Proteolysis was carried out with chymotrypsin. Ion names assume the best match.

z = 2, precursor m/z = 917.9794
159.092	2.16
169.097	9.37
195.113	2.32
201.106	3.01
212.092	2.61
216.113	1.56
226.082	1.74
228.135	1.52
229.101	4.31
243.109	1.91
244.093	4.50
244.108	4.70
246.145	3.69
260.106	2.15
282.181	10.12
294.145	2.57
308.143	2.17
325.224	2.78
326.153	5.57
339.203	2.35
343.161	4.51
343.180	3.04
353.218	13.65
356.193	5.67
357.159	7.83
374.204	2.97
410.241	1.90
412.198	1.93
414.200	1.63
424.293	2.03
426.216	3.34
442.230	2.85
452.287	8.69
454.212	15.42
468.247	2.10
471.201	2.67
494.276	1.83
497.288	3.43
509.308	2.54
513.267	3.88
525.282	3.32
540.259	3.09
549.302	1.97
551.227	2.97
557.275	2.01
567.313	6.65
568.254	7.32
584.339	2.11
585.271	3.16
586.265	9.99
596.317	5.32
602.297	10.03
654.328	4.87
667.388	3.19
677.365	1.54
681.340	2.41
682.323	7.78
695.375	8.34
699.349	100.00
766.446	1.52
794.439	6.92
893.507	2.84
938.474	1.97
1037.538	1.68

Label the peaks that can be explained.
246.15 y(2) +NL; 374.20 y(3) +Q; 602.30 y(5) +PM; 699.35 y(6) +P; 244.11 b(2) +GW; 412.20 b(4) +PA; 525.28 b(5) +L; 596.32 b(6) +A; 938.47 b(9) +VDQ; 1037.54 b(10) +V; 228.14 y(2)-H2O; 356.19 y(3)-H2O; 585.27 y(5)-NH3; 682.32 y(6)-NH3; 216.11 a(2); 497.29 a(5); 169.10 PA internal; 195.11 PP internal; 201.11 PM-CO internal; 229.10 PM internal; 243.11 QN internal; 244.09 DQ internal; 260.11 MQ internal; 282.18 PAL internal; 326.15 PPM internal; 343.16 VDQ internal; 353.22 PALA internal; 357.16 PMQ internal; 414.20 AVDQ internal; 442.23 VDQV internal; 452.29 PALAV internal; 454.21 PPMQ internal; 471.20 PMQN internal; 567.31 PALAVD internal; 568.25 PPMQN internal; 159.09 Imm-W

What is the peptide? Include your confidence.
{"GWPALAVDQVVPPMQNL": 0.99}

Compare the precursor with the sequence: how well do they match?
Theoretical m/z 917.9796; mass error -0.3 ppm.

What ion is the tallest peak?
The peak at m/z 699.349 is assigned to y(6), which represents the last 6 residues (PPMQNL), charge 1+.

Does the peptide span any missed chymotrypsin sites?
The peptide has 1, after L5.

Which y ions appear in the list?
y2, y3, y5 and y6.